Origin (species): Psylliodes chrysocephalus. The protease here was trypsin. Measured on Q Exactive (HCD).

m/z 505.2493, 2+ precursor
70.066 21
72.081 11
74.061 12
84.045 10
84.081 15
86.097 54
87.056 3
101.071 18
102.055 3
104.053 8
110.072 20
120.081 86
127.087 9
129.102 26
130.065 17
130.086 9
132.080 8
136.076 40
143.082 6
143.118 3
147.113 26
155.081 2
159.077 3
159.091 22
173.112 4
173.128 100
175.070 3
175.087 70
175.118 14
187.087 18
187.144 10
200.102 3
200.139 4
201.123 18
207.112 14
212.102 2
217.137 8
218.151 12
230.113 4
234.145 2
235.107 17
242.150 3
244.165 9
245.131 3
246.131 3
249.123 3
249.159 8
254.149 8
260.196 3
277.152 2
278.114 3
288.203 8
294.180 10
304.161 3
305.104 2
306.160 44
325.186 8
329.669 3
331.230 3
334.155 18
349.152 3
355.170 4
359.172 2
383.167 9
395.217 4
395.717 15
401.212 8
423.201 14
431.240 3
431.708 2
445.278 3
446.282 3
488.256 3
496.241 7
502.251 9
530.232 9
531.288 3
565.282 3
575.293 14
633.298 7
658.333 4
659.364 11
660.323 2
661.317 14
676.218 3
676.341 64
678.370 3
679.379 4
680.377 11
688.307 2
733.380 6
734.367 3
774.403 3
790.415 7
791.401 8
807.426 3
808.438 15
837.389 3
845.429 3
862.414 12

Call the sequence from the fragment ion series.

With m/z 505.2493 and charge 2+, the precursor has a neutral mass of 1008.484 Da.

Take water plus a proton (19.018) as the start and read the y series from the C-terminus:
y1 147.113: +128.095 = K
y2 294.180: +147.067 = F
y3 431.240: +137.060 = H
y4 488.256: +57.016 = G
y5 575.293: +87.037 = S
y6 676.341: +101.048 = T
y7 862.414: +186.073 = W
Subtracting the last y ion from MH+: 147.08 = F

For the matched peptide, FWTSGHFK, the calculated mass is 1008.482 Da.

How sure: near certain
Assignments:
| m/z | ion |
|---|---|
| 74.061 | immonium T |
| 84.081 | immonium K-NH3 |
| 110.072 | immonium H |
| 120.081 | immonium F |
| 129.102 | y1-H2O |
| 130.086 | y1-NH3 |
| 147.113 | y1 |
| 159.091 | immonium W |
| 277.152 | y2-NH3 |
| 294.180 | y2 |
| 306.160 | a2 |
| 329.669 | y6-H2O^2+ |
| 334.155 | b2 |
| 383.167 | internal TSGH |
| 423.201 | y7-NH3^2+ |
| 431.240 | y3 |
| 488.256 | y4 |
| 496.241 | precursor-H2O^2+ |
| 575.293 | y5 |
| 658.333 | y6-H2O |
| 676.341 | y6 |
| 862.414 | y7 |